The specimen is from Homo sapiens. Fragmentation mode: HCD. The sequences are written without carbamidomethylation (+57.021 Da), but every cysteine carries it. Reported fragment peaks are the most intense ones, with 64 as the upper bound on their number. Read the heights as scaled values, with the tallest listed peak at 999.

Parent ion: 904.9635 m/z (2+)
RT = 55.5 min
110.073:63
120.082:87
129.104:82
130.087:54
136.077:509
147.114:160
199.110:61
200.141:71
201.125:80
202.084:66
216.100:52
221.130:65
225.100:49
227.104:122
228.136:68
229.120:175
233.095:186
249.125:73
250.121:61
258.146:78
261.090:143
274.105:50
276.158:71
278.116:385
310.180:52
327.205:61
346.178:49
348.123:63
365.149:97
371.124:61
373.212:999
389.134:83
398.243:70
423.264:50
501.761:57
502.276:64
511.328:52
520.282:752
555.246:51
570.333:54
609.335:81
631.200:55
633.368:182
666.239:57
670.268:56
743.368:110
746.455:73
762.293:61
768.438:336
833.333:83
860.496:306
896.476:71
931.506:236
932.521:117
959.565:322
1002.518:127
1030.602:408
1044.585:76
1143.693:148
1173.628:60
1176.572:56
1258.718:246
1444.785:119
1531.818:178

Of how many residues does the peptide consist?
It has 16 residues.

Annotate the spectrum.
147.114: y1 +K
276.158: y2 +E
373.212: y3 +P
520.282: y4 +F
633.368: y5 +I
746.455: y6 +I
860.496: y7 +N
959.565: y8 +V
1030.602: y9 +A
1143.693: y10 +L
1258.718: y11 +D
1444.785: y13 +GE
1531.818: y14 +S
278.116: b2 +YN
365.149: b3 +S
666.239: b6 +GED
1176.572: b11
129.104: y1-H2O
130.087: y1-NH3
258.146: y2-H2O
261.090: b2-NH3
348.123: b3-NH3
833.333: b8-NH3
250.121: a2
199.110: internal PE-CO
200.141: internal NI-CO
201.125: internal DL-CO
202.084: internal NS
227.104: internal PE
228.136: internal NI
229.120: internal DL
274.105: internal SGE
327.205: internal VNI
389.134: internal SGED
398.243: internal LAVN
120.082: immonium F
136.077: immonium Y

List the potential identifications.
YNSGEDLAVNIIFPEK, 0.99